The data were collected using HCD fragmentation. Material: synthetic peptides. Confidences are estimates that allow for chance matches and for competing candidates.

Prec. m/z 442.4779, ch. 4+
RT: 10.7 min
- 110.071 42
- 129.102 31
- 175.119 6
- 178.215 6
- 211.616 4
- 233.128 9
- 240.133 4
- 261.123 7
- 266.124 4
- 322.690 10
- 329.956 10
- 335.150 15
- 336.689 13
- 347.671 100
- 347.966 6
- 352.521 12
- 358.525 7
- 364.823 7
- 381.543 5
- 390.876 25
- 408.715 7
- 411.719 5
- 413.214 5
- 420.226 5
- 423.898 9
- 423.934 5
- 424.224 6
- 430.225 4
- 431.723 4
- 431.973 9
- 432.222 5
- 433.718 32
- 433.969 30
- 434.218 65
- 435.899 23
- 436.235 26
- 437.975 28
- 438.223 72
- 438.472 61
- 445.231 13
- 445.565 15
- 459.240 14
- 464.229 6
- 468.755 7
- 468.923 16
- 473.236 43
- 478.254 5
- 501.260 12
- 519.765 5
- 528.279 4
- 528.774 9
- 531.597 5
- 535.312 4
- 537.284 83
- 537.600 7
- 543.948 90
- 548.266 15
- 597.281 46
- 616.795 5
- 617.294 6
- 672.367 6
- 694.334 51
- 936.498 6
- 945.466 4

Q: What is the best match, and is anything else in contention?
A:
1) HQRIHSGEKPYVC[Carbamidomethyl]R	confident

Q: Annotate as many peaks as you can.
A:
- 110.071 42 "immonium H"
- 129.102 31 "?"
- 175.119 6 "y1"
- 178.215 6 "?"
- 211.616 4 "b3^2+"
- 233.128 9 "int(PY-CO)"
- 240.133 4 "?"
- 261.123 7 "int(PY)"
- 266.124 4 "b2"
- 322.690 10 "?"
- 329.956 10 "?"
- 335.150 15 "y2"
- 336.689 13 "b5^2+"
- 347.671 100 "y5^2+"
- 347.966 6 "?"
- 352.521 12 "?"
- 358.525 7 "b9^3+"
- 364.823 7 "?"
- 381.543 5 "?"
- 390.876 25 "b10^3+"
- 408.715 7 "b7^2+"
- 411.719 5 "y6^2+"
- 413.214 5 "?"
- 420.226 5 "?"
- 423.898 9 "?"
- 423.934 5 "?"
- 424.224 6 "?"
- 430.225 4 "?"
- 431.723 4 "?"
- 431.973 9 "?"
- 432.222 5 "?"
- 433.718 32 "?"
- 433.969 30 "?"
- 434.218 65 "y3"
- 435.899 23 "?"
- 436.235 26 "?"
- 437.975 28 "parent-H2O^4+"
- 438.223 72 "parent-NH3^4+"
- 438.472 61 "parent-NH3^4+ iso1"
- 445.231 13 "b11^3+"
- 445.565 15 "b11^3+ iso1"
- 459.240 14 "?"
- 464.229 6 "b8-H2O^2+"
- 468.755 7 "?"
- 468.923 16 "?"
- 473.236 43 "b8^2+"
- 478.254 5 "b12^3+"
- 501.260 12 "y12^3+"
- 519.765 5 "?"
- 528.279 4 "b9-H2O^2+"
- 528.774 9 "b9-NH3^2+"
- 531.597 5 "b13^3+"
- 535.312 4 "b4"
- 537.284 83 "b9^2+"
- 537.600 7 "?"
- 543.948 90 "y13^3+"
- 548.266 15 "y9^2+"
- 597.281 46 "y4"
- 616.795 5 "y10^2+"
- 617.294 6 "y10^2+ iso1"
- 672.367 6 "b5"
- 694.334 51 "y5"
- 936.498 6 "?"
- 945.466 4 "b8"

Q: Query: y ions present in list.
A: y1, y2, y3, y4, y5, y6, y9, y10, y12 and y13.

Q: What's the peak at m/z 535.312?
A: m/z 535.312 is labelled b4, which refers to the first 4 residues (HQRI), charge 1+.